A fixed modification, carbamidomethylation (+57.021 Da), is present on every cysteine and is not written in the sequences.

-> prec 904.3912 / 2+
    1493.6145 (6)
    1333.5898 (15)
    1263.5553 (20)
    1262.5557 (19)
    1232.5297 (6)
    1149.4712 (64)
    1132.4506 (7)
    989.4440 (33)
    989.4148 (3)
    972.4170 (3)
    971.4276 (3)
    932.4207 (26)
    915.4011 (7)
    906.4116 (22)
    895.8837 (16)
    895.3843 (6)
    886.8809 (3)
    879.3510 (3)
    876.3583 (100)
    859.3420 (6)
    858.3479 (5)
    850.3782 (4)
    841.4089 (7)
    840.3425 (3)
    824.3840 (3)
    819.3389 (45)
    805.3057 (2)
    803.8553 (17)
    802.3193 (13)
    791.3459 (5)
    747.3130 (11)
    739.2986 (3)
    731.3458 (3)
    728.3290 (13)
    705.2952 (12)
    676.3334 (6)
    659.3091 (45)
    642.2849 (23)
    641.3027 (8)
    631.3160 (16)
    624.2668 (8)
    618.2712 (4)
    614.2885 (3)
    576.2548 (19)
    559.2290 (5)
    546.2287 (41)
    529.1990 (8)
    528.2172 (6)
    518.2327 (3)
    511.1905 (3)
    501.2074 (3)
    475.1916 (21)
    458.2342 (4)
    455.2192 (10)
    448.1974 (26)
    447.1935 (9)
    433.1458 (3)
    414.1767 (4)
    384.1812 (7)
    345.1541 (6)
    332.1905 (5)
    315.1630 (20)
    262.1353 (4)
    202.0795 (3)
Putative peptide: SNLCALCIGNEQGEDK
Assignment confidence: 99%
Runners-up: nothing close
Precursor error: -10.9 ppm
Matched intensity: 85%
Bond coverage: 12 of 15
Stretches of unproven order: S1-N2, G13-E14, D15-K16
Peak labels: b2 at 202.0795 | y2 at 262.1353 | b3 at 315.1630 | int LCA at 345.1541 | a4 at 447.1935 | y4 at 448.1974 | int LCAL at 458.2342 | b4 at 475.1916 | a5 at 518.2327 | b5-H2O at 528.2172 | b5-NH3 at 529.1990 | b5 at 546.2287 | y5-NH3 at 559.2290 | y5 at 576.2548 | a6 at 631.3160 | b6-H2O at 641.3027 | b6-NH3 at 642.2849 | b6 at 659.3091 | y6 at 705.2952 | y13^2 at 747.3130 | a7 at 791.3459 | b7-NH3 at 802.3193 | y14^2 at 803.8553 | b7 at 819.3389 | y8-H2O at 858.3479 | y8 at 876.3583 | parent-H2O^2 at 895.3843 | parent-NH3^2 at 895.8837 | b8-NH3 at 915.4011 | b8 at 932.4207 | b9-H2O at 971.4276 | b9-NH3 at 972.4170 | b9 at 989.4440 | y10-NH3 at 1132.4506 | y10 at 1149.4712 | b11 at 1232.5297 | y11 at 1262.5557 | y11+i at 1263.5553 | y12 at 1333.5898 | y13 at 1493.6145

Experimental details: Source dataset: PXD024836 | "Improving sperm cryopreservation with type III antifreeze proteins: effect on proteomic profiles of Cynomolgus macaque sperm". The sample: organism: Macaca fascicularis; material: sperm. Protein digestion was performed with trypsin. Acquired on timsTOF Pro.